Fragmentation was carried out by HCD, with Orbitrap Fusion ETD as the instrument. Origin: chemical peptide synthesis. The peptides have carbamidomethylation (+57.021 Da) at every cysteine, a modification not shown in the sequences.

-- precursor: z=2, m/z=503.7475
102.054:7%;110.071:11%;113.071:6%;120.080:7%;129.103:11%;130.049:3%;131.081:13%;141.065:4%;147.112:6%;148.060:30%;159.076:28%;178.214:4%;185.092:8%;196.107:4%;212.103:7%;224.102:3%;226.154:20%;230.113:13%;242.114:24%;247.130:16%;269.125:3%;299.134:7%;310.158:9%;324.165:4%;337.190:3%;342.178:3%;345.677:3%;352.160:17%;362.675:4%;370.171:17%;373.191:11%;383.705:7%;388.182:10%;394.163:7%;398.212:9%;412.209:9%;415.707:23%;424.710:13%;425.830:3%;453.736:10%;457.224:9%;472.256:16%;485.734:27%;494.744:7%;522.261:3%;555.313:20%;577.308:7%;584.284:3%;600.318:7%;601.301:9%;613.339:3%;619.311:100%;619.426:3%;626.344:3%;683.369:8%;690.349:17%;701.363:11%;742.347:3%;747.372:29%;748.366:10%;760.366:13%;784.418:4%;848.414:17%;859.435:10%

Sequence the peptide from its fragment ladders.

Precursor at m/z 503.7475 and 2+, hence neutral mass 1005.480 Da.

Start at 19.018 (water plus a proton) and follow the y series from the C-terminus:
y1 148.060: +129.042 = E
y2 247.130: +99.070 = V
y3 394.163: +147.033 = M(+15.99)
y4 522.261: +128.098 = K
y5 619.311: +97.050 = P
y6 690.349: +71.038 = A
y7 747.372: +57.023 = G
y8 848.414: +101.042 = T
Last y -> MH+ (whole peptide): 158.07 = possibly A + S, or G + T

b ions in order from the N-terminus, measured from a proton (1.007):
b2 159.076: +158.069 = possibly A + S, or G + T
b(n) 388.182: +229.106 = possibly Q + T
b(n) 613.339: +225.157 = possibly K + P
b(n) 760.366: +147.027 = M(+15.99)
b(n) 859.435: +99.069 = V
From: last b ion; to: whole peptide (MH+ - H2O); difference: 129.04 = E

What the steps support is [158.069]TGAPKM[Oxidation]VE; they leave the rest open.

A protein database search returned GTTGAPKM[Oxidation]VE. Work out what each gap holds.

Gap 158.069 -> GT (158.069)
Whole peptide: calculated 1005.480 Da, measured 1005.480.

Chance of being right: 99%
Matched peaks: 148.060: y1+; 247.130: y2+; 394.163: y3+; 522.261: y4+; 619.311: y5+; 310.158: y5++; 690.349: y6+; 345.677: y6++; 747.372: y7+; 848.414: y8+; 424.710: y8++; 159.076: b2+; 388.182: b5+; 613.339: b7+; 760.366: b8+; 859.435: b9+; 130.049: y1-H2O+; 555.313: y5-CH4SO+; 601.301: y5-H2O+; 626.344: y6-CH4SO+; 683.369: y7-CH4SO+; 784.418: y8-CH4SO+; 415.707: y8-H2O++; 141.065: b2-H2O+; 242.114: b3-H2O+; 299.134: b4-H2O+; 370.171: b5-H2O+; 742.347: b8-H2O+; 131.081: a2+; 494.744: precursor-H2O++; 212.103: internal-TGA-H2O; 226.154: internal-PK; 230.113: internal-TGA; 373.191: internal-PKM[Oxidation]; 472.256: internal-PKM[Oxidation]V; 102.054: imm(E); 748.366: y7+ M+1